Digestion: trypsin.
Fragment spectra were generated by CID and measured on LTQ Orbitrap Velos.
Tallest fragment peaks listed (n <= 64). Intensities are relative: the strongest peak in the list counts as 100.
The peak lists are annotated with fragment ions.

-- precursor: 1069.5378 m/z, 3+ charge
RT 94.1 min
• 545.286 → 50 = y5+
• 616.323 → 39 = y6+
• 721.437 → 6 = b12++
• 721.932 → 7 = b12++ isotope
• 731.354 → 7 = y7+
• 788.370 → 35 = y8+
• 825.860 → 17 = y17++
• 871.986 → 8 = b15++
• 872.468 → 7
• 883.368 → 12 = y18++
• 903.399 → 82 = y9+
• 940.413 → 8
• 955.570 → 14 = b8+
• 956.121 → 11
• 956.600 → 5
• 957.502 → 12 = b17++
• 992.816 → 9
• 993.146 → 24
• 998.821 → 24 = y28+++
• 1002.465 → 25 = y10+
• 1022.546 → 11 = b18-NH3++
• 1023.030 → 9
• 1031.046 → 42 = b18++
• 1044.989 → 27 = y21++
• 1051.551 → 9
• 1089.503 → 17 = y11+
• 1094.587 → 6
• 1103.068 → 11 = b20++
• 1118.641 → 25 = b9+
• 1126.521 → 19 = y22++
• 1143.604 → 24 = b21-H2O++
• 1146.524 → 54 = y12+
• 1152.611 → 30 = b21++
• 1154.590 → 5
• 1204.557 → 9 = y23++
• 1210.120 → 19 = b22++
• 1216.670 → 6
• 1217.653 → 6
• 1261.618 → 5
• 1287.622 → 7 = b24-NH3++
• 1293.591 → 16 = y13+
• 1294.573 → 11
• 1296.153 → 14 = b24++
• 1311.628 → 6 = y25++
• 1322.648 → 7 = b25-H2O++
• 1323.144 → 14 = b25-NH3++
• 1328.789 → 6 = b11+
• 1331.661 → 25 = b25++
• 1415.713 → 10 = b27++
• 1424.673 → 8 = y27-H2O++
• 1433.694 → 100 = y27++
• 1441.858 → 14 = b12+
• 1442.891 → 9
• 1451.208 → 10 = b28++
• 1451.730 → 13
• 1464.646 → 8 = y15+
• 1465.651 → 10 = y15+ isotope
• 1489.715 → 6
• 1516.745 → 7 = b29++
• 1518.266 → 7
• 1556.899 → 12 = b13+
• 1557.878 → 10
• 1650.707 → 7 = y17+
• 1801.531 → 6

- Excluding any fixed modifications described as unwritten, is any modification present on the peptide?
  Yes, the peptide carries deamidation on Q15.

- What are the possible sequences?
  LVQPFTLRYPLIDGQ(+0.98)GNFGSVDGDAPAAMR
Confidence: highly likely
Lower-ranked matches: LVQPFTLRYPLIDGQGN(+0.98)FGSVDGDAPAAMR [less likely]